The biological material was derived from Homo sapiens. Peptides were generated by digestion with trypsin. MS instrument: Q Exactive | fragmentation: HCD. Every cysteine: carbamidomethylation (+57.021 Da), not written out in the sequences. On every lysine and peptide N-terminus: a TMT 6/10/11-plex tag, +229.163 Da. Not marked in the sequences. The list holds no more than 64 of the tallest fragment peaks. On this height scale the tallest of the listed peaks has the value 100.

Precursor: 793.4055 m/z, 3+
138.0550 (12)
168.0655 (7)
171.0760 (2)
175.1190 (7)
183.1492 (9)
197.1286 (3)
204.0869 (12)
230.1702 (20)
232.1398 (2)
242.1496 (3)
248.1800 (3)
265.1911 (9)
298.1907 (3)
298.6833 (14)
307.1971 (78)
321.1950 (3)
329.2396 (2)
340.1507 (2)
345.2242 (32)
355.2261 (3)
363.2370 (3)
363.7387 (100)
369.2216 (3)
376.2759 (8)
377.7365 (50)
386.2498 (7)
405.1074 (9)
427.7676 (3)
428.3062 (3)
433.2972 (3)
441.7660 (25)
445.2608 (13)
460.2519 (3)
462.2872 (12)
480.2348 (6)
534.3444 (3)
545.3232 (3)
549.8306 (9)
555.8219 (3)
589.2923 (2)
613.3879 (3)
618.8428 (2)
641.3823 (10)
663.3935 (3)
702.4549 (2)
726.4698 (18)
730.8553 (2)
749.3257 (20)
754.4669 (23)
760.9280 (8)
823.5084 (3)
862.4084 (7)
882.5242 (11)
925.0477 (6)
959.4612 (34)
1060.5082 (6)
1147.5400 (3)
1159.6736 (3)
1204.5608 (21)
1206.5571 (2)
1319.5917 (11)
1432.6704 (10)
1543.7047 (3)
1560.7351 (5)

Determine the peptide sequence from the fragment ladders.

Precursor (3+) at m/z 793.4055: neutral mass 2377.195 Da.

Here is the y series, read from the C-terminus and starting from water plus a proton (19.018):
y1 175.1190: +156.1012 = R
y2 232.1398: +57.0208 = G
y3 345.2242: +113.0844 = L/I
y4 460.2519: +115.0277 = D
y5 589.2923: +129.0404 = E
y6 749.3257: +160.0334 = C(+57.02)
y7 862.4084: +113.0827 = L/I
y8 959.4612: +97.0528 = P
y9 1060.5082: +101.0470 = T
y10 1147.5400: +87.0318 = S
y11 1204.5608: +57.0208 = G
y12 1319.5917: +115.0309 = D
y13 1432.6704: +113.0787 = L/I
y14 1560.7351: +128.0647 = Q
Remainder from the last y ion to MH+: 817.47 = an unassigned stretch

That gives (817.47 Da)QLDGSTPLCEDLGR; these steps do not settle the rest. Each L may be isoleucine.

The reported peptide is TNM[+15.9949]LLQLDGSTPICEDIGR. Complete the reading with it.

Gap 817.47 -> [+229.1629]-TNM[+15.9949]LL (817.457)
Peptide mass: 2377.182 Da (calculated).

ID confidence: very likely, 90%
Fragment assignments: y8 959.4612, y3 345.2242, b5-CH4SO 754.4669, y11 1204.5608, cleaved tag 230.1702, y6 749.3257, b2 445.2608, b6-CH4SO 882.5242, y12 1319.5917, b4-CH4SO 641.3823, y13 1432.6704, int. CED 405.1074, y1 175.1190, y7 862.4084, y8 2+ 480.2348, y9 1060.5082, y14 1560.7351, y4 460.2519, y10 1147.5400, y14-NH3 1543.7047, y2 232.1398, y5 589.2923